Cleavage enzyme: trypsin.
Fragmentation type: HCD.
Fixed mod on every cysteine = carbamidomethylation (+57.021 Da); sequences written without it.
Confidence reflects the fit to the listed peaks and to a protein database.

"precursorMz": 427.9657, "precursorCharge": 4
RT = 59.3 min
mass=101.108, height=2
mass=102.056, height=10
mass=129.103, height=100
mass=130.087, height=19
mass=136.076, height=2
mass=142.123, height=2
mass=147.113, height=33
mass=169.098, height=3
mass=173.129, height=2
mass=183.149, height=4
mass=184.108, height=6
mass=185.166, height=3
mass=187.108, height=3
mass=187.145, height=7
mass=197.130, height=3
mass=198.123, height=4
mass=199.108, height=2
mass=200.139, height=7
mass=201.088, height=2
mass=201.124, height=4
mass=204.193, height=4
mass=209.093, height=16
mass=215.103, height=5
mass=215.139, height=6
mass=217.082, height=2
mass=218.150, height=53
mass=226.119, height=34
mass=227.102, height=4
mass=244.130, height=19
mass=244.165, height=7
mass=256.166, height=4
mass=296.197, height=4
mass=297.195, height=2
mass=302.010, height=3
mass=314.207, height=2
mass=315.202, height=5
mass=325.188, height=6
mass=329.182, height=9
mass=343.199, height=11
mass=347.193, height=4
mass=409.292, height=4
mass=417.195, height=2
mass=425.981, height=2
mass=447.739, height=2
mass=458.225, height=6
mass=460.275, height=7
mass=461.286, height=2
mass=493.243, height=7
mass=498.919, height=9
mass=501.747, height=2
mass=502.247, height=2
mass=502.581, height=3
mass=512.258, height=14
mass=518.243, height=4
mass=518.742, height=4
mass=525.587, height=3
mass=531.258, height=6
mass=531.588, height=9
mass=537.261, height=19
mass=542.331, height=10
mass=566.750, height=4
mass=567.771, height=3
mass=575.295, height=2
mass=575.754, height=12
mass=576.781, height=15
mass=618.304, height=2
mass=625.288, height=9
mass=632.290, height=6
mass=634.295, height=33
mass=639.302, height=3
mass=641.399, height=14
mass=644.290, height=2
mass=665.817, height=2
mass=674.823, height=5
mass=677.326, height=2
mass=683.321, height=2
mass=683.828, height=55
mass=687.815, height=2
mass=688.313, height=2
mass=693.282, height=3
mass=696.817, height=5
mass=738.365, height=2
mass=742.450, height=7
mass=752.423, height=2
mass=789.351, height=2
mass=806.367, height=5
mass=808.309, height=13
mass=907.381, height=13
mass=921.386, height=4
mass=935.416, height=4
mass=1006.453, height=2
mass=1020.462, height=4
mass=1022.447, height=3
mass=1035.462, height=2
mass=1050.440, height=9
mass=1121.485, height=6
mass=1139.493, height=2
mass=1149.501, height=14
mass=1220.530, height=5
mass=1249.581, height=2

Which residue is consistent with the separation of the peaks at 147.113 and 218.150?
The separation is 71.037, consistent with alanine (A) at residue mass 71.037.

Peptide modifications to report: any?
No modifications to list.

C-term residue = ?
Lysine, i.e. K.

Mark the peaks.
mz,ion
147.113,y1 +K
218.150,y2 +A
347.193,y3 +E
460.275,y4 +I
738.365,y6 +YD
447.739,y7++ +R
512.258,y8++ +E
576.781,y9++ +E
634.295,y10++ +D
683.828,y11++ +V
498.919,y12+++ +K
537.261,y13+++ +D
215.103,b2 +VD
343.199,b3 +K
567.771,b9++
1249.581,b10 +D
625.288,b10++
417.195,b10+++
129.103,y1-H2O
130.087,y1-NH3
200.139,y2-H2O
201.124,y2-NH3
329.182,y3-H2O
674.823,y11-H2O++
325.188,b3-H2O
187.108,a2
315.202,a3
201.088,int. EA
244.130,int. DK
458.225,int. DKVD
101.108,K immonium
102.056,E immonium
136.076,Y immonium

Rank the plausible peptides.
  VDKVDEERYDIEAK (prob. 99%)

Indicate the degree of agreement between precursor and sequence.
Error +1.3 ppm vs. calculated m/z 427.9652.

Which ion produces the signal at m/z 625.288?
mz=625.288; ion=b10++; description=the first 10 residues (VDKVDEERYD), charge 2+